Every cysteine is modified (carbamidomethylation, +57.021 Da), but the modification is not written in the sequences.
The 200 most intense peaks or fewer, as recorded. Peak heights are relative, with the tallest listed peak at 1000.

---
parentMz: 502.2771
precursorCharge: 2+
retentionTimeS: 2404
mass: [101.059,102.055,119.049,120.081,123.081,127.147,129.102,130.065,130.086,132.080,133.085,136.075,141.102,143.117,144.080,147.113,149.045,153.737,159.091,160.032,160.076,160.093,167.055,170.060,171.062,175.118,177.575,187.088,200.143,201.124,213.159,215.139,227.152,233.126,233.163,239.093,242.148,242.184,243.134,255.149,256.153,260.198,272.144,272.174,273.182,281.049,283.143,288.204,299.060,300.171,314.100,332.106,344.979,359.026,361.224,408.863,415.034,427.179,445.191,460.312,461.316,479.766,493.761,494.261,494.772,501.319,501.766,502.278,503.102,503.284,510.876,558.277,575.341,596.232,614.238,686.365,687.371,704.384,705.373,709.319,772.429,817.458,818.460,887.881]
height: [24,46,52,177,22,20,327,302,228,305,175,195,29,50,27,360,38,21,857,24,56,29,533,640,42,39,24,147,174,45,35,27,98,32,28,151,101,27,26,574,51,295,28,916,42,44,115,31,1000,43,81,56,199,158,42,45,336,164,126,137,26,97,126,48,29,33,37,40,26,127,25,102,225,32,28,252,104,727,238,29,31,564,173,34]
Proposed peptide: WIEDSLLK
Estimated confidence: high, 99%
Other candidates: n/a
Mods: none
Formula: C47H74N10O14
Intensity explained: 44%
Measured neutral mass: 1002.540 Da
Identified fragments: 102.055 (Imm-E); 129.102 (y1-H2O); 130.086 (y1-NH3); 147.113 (y1); 159.091 (Imm-W); 160.093 (Imm-W M+1); 260.198 (y2); 272.174 (a2); 300.171 (b2); 314.100 (internal-EDS-H2O); 332.106 (internal-EDS); 445.191 (internal-IEDS); 460.312 (y4); 461.316 (y4 M+1); 493.761 (prec-NH3++); 494.261 (prec-NH3++ M+1); 502.278 (prec++); 575.341 (y5); 686.365 (y6-H2O); 687.371 (y6-H2O M+1); 704.384 (y6); 817.458 (y7); 818.460 (y7 M+1)

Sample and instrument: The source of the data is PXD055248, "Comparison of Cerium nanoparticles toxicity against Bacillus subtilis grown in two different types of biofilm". Biological source: Bacillus subtilis. Sample details: strain: NCIB3610. Protease for the digest: trypsin. MS instrument: Q Exactive.